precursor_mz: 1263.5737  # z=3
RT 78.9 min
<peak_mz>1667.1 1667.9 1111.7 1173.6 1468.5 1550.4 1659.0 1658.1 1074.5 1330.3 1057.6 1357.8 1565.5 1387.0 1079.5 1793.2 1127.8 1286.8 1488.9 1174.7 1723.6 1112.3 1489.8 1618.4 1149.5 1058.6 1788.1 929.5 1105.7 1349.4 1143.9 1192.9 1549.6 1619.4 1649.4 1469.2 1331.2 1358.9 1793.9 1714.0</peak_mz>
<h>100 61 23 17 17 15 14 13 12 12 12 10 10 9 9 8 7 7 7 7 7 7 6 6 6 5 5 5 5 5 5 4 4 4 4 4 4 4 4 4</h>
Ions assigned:
- 1667.1: y28++
- 1111.7: b9-H2O
- 1173.6: y11
- 1468.5: y25++
- 1550.4: y26++
- 1074.5: y10
- 1330.3: y23++
- 1057.6: y10-NH3
- 1357.8: y13
- 1387.0: y24++
- 1079.5: y27+++
- 1793.2: b30++
- 1286.8: y12
- 1488.9: y14
- 1174.7: y11 iso1
- 1489.8: y14 iso1
- 1058.6: y10-NH3 iso1
- 929.5: y9-NH3
- 1358.9: y13 iso1
Rank 1: NVEIPHYYLFEEC[Carbamidomethyl]C[Carbamidomethyl]AEN[Deamidated]MMALVQQLNSKGDGK - 0.70; N[Deamidated]VEIPHYYLFEEC[Carbamidomethyl]C[Carbamidomethyl]AENMMALVQQLNSKGDGK - 0.05; something unlisted - 0.25
These differ only in where the modification sits.
Observed mass: 3787.699 Da

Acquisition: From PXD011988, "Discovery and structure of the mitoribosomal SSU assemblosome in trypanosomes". The sample under study is from Trypanosoma brucei brucei TREU927. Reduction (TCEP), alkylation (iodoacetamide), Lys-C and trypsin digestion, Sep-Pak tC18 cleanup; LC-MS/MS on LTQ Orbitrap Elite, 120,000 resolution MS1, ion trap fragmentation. Sample conditions: strain: TREU927; material: affinity-purified mitoribosomal small subunit assembly intermediate. Cleavage enzyme: trypsin. For these measurements the instrument was LTQ Orbitrap Elite. Fragment masses are of low resolution, good to about 0.5 m/z.